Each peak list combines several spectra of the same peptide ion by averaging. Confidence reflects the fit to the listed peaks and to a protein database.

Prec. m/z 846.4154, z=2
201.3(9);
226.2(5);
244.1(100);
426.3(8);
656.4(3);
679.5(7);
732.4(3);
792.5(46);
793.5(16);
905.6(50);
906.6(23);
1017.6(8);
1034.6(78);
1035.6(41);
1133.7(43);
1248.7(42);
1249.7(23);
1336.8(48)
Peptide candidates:
* DGALSDVELNEFQVR, probable, 90%
Modifications: none; Calculated mass: 1690.8162 Da; Matched intensity: 87%; Bonds covered: 6 of 14; Order not fixed by the main ion series: D1-A3, L4-S5, N10-R15
Fragment annotation: y6 = 792.5; y7 = 905.6; y8 = 1034.6; y9 = 1133.7; y10 = 1248.7; b3 = 244.1; y8-NH3 = 1017.6; b3-H2O = 226.2; b5-H2O = 426.3; y6 13C = 793.5; y7 13C = 906.6; y8 13C = 1035.6; y10 13C = 1249.7

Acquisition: The biological material was derived from Zea mays. Fragmentation method: HCD. Fragments were measured at unit resolution, so match them within 0.5 m/z.